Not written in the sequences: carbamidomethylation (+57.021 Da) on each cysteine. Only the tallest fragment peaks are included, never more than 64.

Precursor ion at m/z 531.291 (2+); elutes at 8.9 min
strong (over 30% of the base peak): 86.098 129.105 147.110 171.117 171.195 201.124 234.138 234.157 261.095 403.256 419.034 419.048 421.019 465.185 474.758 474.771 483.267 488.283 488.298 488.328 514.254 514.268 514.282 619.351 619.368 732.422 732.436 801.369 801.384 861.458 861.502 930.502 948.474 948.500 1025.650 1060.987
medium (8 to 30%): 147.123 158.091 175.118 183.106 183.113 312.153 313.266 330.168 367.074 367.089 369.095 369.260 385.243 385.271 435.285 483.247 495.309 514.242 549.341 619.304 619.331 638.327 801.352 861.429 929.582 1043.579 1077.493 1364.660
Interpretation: ISELTDGKAK
Match confidence: 95%
Runners-up: none
Monoisotopic mass: 1060.5764 Da
Explained intensity: 25%
Stretches of unproven order: T5-A9
Peak identities:
| m/z | ion |
|---|---|
| 147.110 | y1+ |
| 619.331 | y6+ |
| 732.422 | y7+ |
| 861.458 | y8+ |
| 948.500 | y9+ |
| 474.758 | y9++ |
| 201.124 | b2+ |
| 330.168 | b3+ |
| 930.502 | y9-H2O+ |
| 183.113 | b2-H2O+ |
| 312.153 | b3-H2O+ |
| 86.098 | imm L/I |

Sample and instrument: The sample originates from Streptomyces globisporus. Recorded for this sample: material: mycelium; setting: rhizosphere isolate of wild medicinal plants; medium: ISP-4 broth; time: 3 days growth; extract: intracellular proteins, tryptic digest. The digestion used trypsin. The data come from TripleTOF 5600.